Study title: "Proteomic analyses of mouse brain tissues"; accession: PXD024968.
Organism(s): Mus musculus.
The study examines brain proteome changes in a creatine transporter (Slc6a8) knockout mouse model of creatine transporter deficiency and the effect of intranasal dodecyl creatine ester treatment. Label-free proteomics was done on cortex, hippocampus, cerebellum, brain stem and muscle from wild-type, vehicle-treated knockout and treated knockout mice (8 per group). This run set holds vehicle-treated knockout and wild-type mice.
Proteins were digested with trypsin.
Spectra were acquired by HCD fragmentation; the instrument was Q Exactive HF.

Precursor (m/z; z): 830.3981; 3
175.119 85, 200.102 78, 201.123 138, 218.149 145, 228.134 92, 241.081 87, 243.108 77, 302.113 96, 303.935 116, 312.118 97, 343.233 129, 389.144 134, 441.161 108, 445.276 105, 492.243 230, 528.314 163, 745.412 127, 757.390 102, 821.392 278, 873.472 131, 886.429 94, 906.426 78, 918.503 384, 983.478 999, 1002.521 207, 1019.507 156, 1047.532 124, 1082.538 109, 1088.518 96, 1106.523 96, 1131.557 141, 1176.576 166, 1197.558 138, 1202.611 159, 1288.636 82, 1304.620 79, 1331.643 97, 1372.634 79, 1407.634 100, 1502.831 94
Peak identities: 343.233 is y3; 528.314 is y6; 757.390 is y8; 886.429 is y9; 983.478 is y10; 492.243 is y10^2; 1082.538 is y11; 1197.558 is y12; 906.426 is b8; 1019.507 is b9; 1106.523 is b10; 1407.634 is b12; 1088.518 is b10-H2O; 201.123 is a2; 302.113 is internal-WD; 389.144 is internal-SWD
Possible peptides:
* EVTKETAM(ox)LSWDVPENDGGAPVK (0.90)
Elemental formula: C107H169N27O39S; Theoretical neutral mass: 2488.1792 Da; Precursor mass error: -2.7 ppm; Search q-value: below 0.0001; Protein: Titin (Ttn, A2ASS6); Organism: Mus musculus; Precursor neutral mass: 2488.172 Da